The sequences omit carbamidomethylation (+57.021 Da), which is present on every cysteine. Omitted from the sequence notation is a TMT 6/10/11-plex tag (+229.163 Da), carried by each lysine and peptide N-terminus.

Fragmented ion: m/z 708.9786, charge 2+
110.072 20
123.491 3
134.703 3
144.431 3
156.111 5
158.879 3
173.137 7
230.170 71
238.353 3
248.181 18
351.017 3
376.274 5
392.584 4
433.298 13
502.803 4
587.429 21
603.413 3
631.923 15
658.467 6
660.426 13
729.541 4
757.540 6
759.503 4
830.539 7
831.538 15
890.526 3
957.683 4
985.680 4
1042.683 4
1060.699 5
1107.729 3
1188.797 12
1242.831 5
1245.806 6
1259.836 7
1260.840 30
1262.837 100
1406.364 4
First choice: KAVGGLGK (99%)
Theoretical neutral mass: 1415.9433 Da
Error: -0.4 ppm
Bonds covered: 6 of 7
Protein match: Dermcidin (DCD, P81605)
Protein positions: 75-82
Measured neutral mass: 1415.943 Da
Order not shown by the fragments: G5-L6
Identified fragments:
230.170,tag ion
587.429,b1
660.426,y5
433.298,y2
830.539,y7
757.540,b3
658.467,b2
376.274,y1
759.503,y6
729.541,a3
603.413,y4

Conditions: Organism: Homo sapiens. The protease used was trypsin. These spectra were measured on Q Exactive.